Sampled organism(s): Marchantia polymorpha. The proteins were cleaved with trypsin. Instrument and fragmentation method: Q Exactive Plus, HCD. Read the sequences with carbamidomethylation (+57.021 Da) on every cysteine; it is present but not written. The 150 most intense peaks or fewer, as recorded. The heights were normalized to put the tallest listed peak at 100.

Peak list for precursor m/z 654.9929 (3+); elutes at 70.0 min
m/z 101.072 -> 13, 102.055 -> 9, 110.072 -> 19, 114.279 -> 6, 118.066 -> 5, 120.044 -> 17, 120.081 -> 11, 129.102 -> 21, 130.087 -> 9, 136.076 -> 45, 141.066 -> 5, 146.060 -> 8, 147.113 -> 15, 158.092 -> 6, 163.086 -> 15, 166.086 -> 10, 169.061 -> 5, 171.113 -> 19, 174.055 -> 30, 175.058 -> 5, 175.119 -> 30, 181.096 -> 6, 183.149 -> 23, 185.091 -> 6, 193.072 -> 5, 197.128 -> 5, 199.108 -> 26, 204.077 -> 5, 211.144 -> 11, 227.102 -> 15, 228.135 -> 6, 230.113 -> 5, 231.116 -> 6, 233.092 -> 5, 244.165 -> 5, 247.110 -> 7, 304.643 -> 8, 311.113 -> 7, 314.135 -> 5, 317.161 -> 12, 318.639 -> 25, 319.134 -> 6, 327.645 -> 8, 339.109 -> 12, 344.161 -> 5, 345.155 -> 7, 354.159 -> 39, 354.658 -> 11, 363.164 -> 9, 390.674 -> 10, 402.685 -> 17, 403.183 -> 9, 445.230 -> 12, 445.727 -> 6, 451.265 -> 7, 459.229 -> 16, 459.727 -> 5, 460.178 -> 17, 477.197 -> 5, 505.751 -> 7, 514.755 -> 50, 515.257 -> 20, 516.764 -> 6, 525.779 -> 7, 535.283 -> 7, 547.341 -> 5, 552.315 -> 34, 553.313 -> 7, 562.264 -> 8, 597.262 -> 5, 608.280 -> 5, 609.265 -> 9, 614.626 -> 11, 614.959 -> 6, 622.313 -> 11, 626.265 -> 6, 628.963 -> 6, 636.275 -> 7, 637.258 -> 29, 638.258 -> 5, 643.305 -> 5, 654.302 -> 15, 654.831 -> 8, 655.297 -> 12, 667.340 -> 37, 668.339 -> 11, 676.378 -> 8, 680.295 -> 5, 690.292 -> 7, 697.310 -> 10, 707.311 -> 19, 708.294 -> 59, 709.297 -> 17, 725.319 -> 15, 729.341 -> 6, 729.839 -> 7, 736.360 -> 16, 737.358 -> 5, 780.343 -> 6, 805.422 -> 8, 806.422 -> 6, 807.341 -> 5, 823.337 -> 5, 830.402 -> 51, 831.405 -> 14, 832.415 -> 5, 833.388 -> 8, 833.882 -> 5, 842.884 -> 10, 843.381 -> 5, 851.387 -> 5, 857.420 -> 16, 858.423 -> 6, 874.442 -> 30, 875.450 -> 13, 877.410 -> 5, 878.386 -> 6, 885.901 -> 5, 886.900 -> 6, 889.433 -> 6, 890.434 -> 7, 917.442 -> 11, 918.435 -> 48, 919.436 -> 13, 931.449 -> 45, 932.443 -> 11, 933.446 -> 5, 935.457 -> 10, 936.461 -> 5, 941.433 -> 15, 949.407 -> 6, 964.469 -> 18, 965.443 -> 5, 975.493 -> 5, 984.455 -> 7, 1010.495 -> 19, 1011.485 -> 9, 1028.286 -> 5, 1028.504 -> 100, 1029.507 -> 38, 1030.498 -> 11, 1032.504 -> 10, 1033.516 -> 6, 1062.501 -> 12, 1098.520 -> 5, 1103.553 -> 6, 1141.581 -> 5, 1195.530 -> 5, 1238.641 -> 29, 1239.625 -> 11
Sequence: QGETTHAPLPTYDTYLR, probability 99%
Modifications: none
Monoisotopic mass: 1961.9483 Da
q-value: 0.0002
Observed mass: 1961.957 Da
Peak annotations: 101.07: a1, 102.06: Imm-E, 110.07: Imm-H, 136.08: Imm-Y, 158.09: a2, 169.06: b2-NH3, 171.11: internal PT-CO, 175.12: y1, 181.10: internal PT-H2O, 183.15: internal PL-CO, 199.11: internal PT, 211.14: internal PL, 318.64: b6-H2O++, 319.13: b6-NH3++, 327.65: b6++, 354.16: b7-H2O++, 354.66: b7-H2O++ 13C, 363.16: b7++, 402.69: b8-H2O++, 403.18: b8-H2O++ 13C, 451.27: y3, 459.23: b9-H2O++, 459.73: b9-H2O++ 13C, 477.20: internal PTYD, 505.75: y8-H2O++, 514.76: y8++, 515.26: y8++ 13C, 535.28: y4-NH3, 552.32: y4, 636.28: b6-H2O, 637.26: b6-NH3, 638.26: b6-NH3 13C, 667.34: y5, 668.34: y5 13C, 707.31: b7-H2O, 708.29: b7-NH3, 709.30: b7-NH3 13C, 725.32: b7, 830.40: y6, 831.41: y6 13C, 832.42: y6 13C2, 889.43: y15++, 917.44: b9-H2O, 918.44: b9-NH3, 919.44: b9-NH3 13C, 931.45: y7, 935.46: b9, 936.46: b9 13C, 1010.50: y8-H2O, 1011.49: y8-NH3, 1028.50: y8, 1029.51: y8 13C, 1032.50: b10, 1033.52: b10 13C, 1141.58: y9, 1238.64: y10